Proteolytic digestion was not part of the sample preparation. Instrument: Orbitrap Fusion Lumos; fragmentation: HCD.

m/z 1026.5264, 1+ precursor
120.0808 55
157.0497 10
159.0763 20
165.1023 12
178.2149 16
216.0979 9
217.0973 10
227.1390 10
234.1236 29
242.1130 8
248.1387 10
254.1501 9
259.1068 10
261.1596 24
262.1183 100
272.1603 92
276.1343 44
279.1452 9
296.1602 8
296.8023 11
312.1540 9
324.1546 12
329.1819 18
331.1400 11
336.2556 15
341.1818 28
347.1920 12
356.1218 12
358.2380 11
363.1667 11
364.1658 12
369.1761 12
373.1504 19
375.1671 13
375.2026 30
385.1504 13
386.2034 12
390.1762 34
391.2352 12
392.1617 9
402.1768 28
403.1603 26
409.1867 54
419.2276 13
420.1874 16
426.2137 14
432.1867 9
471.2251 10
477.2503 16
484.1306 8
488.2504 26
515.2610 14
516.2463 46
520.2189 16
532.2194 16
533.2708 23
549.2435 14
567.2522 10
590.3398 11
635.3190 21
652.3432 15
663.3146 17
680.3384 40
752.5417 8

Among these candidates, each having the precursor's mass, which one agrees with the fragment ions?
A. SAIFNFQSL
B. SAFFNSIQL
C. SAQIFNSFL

A fits best. Matched b and y fragment ions: 6 for A, 2 for B and 1 for C.

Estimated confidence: 98%
Marked peaks: 272.1603 -> b3; 120.0808 -> immonium F; 409.1867 -> int FNF; 516.2463 -> b5-NH3; 680.3384 -> b6; 390.1762 -> int NFQ; 375.2026 -> int IFN; 533.2708 -> b5; 159.0763 -> b2; 329.1819 -> y3-H2O; 663.3146 -> b6-NH3; 652.3432 -> a6; 515.2610 -> b5-H2O; 419.2276 -> b4; 391.2352 -> a4; 347.1920 -> y3; 363.1667 -> int FQS